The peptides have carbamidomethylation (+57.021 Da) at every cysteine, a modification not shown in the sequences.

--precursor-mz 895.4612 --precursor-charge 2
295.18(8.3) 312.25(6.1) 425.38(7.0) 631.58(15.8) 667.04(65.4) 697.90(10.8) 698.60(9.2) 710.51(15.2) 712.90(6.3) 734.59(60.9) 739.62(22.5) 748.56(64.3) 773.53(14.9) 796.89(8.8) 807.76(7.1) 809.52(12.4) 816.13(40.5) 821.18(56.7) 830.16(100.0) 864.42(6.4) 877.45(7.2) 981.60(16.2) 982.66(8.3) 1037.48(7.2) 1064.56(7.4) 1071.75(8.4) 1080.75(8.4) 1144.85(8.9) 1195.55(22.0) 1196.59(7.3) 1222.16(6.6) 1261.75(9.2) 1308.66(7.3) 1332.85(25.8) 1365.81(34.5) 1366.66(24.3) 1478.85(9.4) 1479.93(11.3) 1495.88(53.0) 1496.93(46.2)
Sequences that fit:
* TPILGLDVWEHAYYL	99%
Modifications: none
Elemental formula: C87H124N18O23
Mass error: -0.5 ppm
Explained intensity: 73%
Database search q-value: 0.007
Protein's organism: Staphylococcus aureus
Neutral mass: 1788.908 Da
Annotated peaks:
295.18(8.3)[y2] 312.25(6.1)[b3] 425.38(7.0)[b4] 631.58(15.8)[b11 2+] 667.04(65.4)[b12 2+] 697.90(10.8)[n/a] 698.60(9.2)[n/a] 710.51(15.2)[b7] 712.90(6.3)[n/a] 734.59(60.9)[n/a] 739.62(22.5)[n/a] 748.56(64.3)[b13 2+] 773.53(14.9)[n/a] 796.89(8.8)[y13 2+] 807.76(7.1)[n/a] 809.52(12.4)[b8] 816.13(40.5)[n/a] 821.18(56.7)[b14-H2O 2+] 830.16(100.0)[b14 2+] 864.42(6.4)[n/a] 877.45(7.2)[n/a] 981.60(16.2)[y7] 982.66(8.3)[y7 isotope] 1037.48(7.2)[n/a] 1064.56(7.4)[n/a] 1071.75(8.4)[n/a] 1080.75(8.4)[y8] 1144.85(8.9)[n/a] 1195.55(22.0)[y9] 1196.59(7.3)[y9 isotope] 1222.16(6.6)[n/a] 1261.75(9.2)[b11] 1308.66(7.3)[y10] 1332.85(25.8)[b12] 1365.81(34.5)[y11] 1366.66(24.3)[y11 isotope] 1478.85(9.4)[y12] 1479.93(11.3)[n/a] 1495.88(53.0)[b13] 1496.93(46.2)[b13 isotope]

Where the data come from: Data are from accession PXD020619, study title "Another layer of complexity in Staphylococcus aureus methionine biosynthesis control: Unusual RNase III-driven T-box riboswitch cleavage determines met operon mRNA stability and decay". The sample material stems from Staphylococcus aureus subsp. aureus str. Newman. Peptides were generated by digestion with trypsin. Fragment tolerance: 0.5 m/z.